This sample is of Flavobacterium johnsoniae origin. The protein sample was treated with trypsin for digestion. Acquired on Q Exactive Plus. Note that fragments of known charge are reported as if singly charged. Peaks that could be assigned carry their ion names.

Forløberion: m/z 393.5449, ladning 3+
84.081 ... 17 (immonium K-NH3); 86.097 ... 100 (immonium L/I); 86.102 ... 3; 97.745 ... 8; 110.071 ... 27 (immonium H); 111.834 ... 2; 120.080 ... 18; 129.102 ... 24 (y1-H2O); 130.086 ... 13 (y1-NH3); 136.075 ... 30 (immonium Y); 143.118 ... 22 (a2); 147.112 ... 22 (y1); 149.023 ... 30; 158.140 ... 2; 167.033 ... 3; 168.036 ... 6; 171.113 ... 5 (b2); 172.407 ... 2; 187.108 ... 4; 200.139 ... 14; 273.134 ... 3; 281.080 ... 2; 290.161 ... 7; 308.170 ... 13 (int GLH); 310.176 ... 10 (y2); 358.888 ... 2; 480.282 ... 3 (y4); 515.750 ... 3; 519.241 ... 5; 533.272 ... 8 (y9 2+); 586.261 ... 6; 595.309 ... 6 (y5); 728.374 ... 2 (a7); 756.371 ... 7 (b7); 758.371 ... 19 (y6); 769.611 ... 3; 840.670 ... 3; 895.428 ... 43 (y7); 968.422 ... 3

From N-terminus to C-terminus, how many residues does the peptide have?
10 residues.

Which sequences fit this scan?
LGLHYDGLYK (0.99)

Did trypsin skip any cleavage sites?
No missed sites.

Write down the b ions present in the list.
b2 and b7.

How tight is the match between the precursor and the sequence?
Since the calculated m/z is 393.5450, the error works out to -0.2 ppm.